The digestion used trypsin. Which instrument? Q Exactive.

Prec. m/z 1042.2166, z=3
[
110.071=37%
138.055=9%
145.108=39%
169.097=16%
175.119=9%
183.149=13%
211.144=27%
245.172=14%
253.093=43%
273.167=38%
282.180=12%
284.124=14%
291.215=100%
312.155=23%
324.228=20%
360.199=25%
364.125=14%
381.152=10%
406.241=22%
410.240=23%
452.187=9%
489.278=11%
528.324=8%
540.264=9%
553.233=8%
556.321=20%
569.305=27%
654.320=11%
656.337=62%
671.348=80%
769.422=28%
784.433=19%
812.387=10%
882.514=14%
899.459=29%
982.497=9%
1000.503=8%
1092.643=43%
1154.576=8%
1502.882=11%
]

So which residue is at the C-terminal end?
K, that is, lysine.

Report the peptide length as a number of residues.
The peptide has 26 residues.

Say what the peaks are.
291.215 → y1
671.348 → b5
656.337 → y4
253.093 → internal-HD
1092.643 → y8
145.108 → whole tag
273.167 → b1
110.071 → immonium H
899.459 → b7
769.422 → y5
211.144 → internal-PL
569.305 → y3
360.199 → b2
410.240 → internal-PALQ
312.155 → internal-PVD
406.241 → y2
556.321 → b4
324.228 → internal-PLL
784.433 → b6
169.097 → internal-PA
284.124 → internal-DPA
245.172 → a1
183.149 → internal-PL-28
282.180 → internal-PAL
654.320 → b5-17
812.387 → b14^2+
381.152 → internal-QHD
982.497 → b8-18
452.187 → internal-AQHD
540.264 → internal-PVDID
1154.576 → b10-18
528.324 → a4
1000.503 → b8

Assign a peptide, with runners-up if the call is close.
[+144.1021]-QSPVDIDTATAQHDPALQPLLISYDK[+144.1021] (prob. 99%)

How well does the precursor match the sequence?
Compared with the calculated m/z (1042.2183), the error amounts to -1.7 ppm.

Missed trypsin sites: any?
There are none.

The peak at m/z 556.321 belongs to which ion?
m/z 556.321 is due to b4, that is, the first 4 residues (QSPV), charge 1+.